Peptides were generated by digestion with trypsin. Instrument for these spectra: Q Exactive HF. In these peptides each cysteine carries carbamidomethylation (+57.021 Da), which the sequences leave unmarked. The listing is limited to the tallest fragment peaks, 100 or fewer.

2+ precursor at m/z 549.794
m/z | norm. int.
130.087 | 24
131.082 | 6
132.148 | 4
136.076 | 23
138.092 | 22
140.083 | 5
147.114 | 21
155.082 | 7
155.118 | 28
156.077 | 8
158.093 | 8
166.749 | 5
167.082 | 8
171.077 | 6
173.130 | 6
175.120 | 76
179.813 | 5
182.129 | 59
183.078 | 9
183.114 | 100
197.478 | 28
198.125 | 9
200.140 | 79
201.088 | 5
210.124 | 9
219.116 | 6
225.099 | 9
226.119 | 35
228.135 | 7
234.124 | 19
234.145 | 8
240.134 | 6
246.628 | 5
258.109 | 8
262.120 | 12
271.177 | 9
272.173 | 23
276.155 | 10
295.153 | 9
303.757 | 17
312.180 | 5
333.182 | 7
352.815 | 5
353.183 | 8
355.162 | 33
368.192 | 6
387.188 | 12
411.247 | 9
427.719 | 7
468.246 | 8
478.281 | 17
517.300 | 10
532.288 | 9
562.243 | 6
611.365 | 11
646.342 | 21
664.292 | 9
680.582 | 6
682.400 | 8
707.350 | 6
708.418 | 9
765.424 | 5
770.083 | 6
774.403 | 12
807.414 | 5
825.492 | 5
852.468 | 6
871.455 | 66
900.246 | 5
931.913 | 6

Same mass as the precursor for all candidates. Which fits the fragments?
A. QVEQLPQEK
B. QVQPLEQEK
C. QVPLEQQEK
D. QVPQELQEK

Option D. Number of matched b and y ions: 4 for A, 5 for B, 5 for C and 7 for D.

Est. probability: 0.99
Interpreted peaks: y1-NH3 130.09; y1 147.11; a2 200.14; b2-H2O 210.12; b2 228.14; y2 276.16; internal PQE 355.16; y3-NH3 387.19; y7-NH3²⁺ 427.72; internal PQEL 468.25; y4 517.30; y5 646.34; y6 774.40; y7 871.46